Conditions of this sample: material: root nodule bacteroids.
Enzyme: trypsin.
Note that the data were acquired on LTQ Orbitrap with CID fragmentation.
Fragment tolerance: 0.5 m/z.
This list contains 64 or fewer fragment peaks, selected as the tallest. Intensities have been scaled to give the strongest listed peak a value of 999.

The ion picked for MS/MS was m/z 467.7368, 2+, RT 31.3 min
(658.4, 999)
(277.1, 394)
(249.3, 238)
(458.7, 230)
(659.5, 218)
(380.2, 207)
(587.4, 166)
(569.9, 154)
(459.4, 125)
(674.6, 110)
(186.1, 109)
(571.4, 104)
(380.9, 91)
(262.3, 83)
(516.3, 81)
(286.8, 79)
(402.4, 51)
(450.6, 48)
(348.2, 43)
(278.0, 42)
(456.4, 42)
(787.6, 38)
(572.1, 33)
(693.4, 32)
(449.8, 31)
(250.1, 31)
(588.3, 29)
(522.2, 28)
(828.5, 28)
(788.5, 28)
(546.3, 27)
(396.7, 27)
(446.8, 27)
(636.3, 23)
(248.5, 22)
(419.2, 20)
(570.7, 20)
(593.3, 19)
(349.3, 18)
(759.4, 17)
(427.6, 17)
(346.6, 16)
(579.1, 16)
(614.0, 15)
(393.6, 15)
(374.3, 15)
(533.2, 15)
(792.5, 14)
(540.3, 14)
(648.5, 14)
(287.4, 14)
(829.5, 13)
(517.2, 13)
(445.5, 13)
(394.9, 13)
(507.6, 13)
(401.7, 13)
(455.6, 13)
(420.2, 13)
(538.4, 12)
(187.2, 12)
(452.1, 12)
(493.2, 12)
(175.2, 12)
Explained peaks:
  402.4 y4
  516.3 y5 +N
  587.4 y6 +A
  658.4 y7 +A
  787.6 y8 +E
  277.1 b2 +FE
  348.2 b3 +A
  419.2 b4 +A
  249.3 a2
  458.7 precursor-18^2
  517.2 y5 13C
  588.3 y6 13C
  659.5 y7 13C
Sequence: FEAANPGTK 99%
Formula: C41H63N11O14; Monoisotopic mass: 933.4556 Da; Mass error: +3.7 ppm; Backbone bonds with an ion: 5 of 8; Residues whose order the peaks leave open: P6-K9